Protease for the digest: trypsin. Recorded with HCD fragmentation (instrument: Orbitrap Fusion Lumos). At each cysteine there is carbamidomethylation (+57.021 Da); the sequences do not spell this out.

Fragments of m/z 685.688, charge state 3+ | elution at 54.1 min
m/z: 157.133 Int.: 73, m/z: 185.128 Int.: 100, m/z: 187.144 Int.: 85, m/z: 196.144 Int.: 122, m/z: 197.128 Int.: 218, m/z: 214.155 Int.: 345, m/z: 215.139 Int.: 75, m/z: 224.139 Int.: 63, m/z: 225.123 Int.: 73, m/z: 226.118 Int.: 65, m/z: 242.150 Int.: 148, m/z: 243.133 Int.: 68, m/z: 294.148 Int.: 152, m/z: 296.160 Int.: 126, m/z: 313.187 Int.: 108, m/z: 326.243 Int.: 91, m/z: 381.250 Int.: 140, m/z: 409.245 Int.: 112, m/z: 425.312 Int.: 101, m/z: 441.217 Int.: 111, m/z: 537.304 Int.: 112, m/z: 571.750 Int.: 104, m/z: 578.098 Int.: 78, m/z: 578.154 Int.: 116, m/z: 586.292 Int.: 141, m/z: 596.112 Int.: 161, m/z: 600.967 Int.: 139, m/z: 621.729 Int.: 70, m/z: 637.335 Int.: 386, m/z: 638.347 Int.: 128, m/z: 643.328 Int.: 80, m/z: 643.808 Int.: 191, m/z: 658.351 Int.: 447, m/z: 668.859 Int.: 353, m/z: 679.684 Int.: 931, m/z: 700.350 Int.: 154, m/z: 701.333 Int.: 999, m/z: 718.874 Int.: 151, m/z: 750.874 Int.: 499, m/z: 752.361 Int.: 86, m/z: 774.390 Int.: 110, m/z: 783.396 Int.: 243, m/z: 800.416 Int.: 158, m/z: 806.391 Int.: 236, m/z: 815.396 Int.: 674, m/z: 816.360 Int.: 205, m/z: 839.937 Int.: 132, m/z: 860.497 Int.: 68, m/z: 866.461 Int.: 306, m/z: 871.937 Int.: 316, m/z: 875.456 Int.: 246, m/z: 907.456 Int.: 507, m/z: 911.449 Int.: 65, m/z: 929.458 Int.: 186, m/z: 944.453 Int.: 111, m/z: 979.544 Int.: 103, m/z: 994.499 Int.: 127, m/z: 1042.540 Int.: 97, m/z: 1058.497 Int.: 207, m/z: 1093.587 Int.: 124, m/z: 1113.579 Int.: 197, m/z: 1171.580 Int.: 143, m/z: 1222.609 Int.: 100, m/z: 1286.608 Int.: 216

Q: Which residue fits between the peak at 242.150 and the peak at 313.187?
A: The peaks are 71.037 apart, matching alanine (A) with residue mass 71.037.

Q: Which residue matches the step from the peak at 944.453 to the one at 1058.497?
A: The step is 114.044; asparagine (N) has residue mass 114.043 and matches it.

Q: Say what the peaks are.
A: 157.133 int. LA-CO, 185.128 int. LA, 187.144 int. TI-CO, 197.128 int. TI-H2O, 214.155 a2, 215.139 int. TI, 224.139 b2-H2O, 225.123 b2-NH3, 242.150 b2, 243.133 int. LE, 294.148 y2, 296.160 b3-NH3, 313.187 b3, 409.245 b4-NH3, 441.217 y3, 537.304 b5-H2O, 586.292 y9++, 637.335 y5-CH4SO, 638.347 b6-H2O, 643.808 y10++, 668.859 b12-H2O++, 679.684 parent-H2O+++, 700.350 y11++, 701.333 y5, 718.874 y12-CH4SO++, 750.874 y12++, 752.361 y6-CH4SO, 783.396 y13-CH4SO++, 806.391 y13-H2O++, 815.396 y13++, 816.360 y6, 839.937 y14-CH4SO++, 866.461 b8-H2O, 871.937 y14++, 875.456 y15-CH4SO++, 907.456 y15++, 944.453 y7, 979.544 b9-H2O, 994.499 y8-CH4SO, 1058.497 y8, 1093.587 b10-H2O, 1171.580 y9, 1222.609 y10-CH4SO, 1286.608 y10

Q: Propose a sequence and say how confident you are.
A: QLALETIDINKDPYFM[+15.9949]K (0.99)

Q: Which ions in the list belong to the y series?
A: y2, y3, y5, y6, y7, y8, y9, y10, y11, y12, y13, y14 and y15.